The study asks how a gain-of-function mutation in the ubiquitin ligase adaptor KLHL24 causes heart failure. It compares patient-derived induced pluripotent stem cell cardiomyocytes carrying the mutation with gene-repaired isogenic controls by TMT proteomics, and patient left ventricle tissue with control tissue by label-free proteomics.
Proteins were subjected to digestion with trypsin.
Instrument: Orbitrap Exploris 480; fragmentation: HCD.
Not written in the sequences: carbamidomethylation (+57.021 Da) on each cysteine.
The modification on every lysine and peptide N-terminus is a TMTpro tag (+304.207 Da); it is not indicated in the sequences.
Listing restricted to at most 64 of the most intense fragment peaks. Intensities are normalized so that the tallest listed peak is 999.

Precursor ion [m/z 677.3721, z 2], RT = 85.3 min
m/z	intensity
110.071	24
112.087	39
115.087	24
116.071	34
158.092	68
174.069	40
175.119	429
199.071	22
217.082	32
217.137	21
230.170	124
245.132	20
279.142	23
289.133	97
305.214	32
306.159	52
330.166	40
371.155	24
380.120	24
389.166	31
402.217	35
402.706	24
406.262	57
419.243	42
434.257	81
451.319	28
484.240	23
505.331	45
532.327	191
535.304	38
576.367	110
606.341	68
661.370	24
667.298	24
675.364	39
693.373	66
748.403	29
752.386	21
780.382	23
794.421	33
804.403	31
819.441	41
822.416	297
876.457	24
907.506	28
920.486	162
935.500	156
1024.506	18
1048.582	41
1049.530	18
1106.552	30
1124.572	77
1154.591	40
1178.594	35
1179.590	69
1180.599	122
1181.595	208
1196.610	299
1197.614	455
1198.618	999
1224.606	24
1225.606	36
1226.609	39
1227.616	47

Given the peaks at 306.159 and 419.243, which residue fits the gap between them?
The match is leucine or isoleucine (L/I): gap 113.084, residue mass 113.084.

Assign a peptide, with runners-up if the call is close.
ETASELLMR [firm, 99%]

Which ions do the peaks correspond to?
immonium R-NH3 (112.087) | y1-NH3 (158.092) | y1 (175.119) | y2-NH3 (289.133) | cleaved tag (305.214) | y2 (306.159) | internal SEL (330.166) | internal TASE (389.166) | y3-NH3 (402.217) | a1 (406.262) | y3 (419.243) | b1 (434.257) | y4 (532.327) | b2 (535.304) | b3 (606.341) | y5 (661.370) | b4-H2O (675.364) | b4 (693.373) | y6 (748.403) | a5 (794.421) | b5-H2O (804.403) | y7 (819.441) | b5 (822.416) | a6 (907.506) | y8 (920.486) | b6 (935.500) | b7 (1048.582)

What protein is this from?
Spectrin beta chain, non-erythrocytic 1 (SPTBN1, Q01082), residues 1262 to 1270.

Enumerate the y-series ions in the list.
y1, y2, y3, y4, y5, y6, y7 and y8.

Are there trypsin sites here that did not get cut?
Count: 0.